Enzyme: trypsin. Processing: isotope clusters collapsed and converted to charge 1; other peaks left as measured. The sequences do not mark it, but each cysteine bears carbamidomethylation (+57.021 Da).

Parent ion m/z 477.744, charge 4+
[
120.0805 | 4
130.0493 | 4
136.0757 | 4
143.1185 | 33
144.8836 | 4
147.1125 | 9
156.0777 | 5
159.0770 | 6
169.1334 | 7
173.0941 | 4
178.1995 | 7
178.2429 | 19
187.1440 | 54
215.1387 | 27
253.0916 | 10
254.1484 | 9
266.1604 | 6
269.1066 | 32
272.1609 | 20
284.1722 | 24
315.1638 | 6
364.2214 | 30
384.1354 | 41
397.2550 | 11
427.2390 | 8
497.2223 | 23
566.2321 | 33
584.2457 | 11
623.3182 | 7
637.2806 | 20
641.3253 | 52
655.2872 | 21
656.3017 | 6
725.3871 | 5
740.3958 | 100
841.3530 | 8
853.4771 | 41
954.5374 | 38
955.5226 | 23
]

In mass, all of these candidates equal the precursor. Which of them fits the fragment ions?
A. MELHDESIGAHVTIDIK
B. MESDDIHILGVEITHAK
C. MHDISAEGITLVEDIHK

C - MHDISAEGITLVEDIHK.

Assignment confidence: very strong, 98%
Matched peaks:
147.1125 → y1
159.0770 → internal SA
187.1440 → internal IT-CO
215.1387 → internal IT
253.0916 → internal HD
254.1484 → internal ISA-H2O
266.1604 → y2-H2O
269.1066 → b2
272.1609 → internal ISA
284.1722 → y2
384.1354 → b3
397.2550 → y3
427.2390 → y7 2+
497.2223 → b4
566.2321 → b5-H2O
584.2457 → b5
623.3182 → y5-H2O
637.2806 → b6-H2O
641.3253 → y5
655.2872 → b6
740.3958 → y6
841.3530 → b8
853.4771 → y7
954.5374 → y8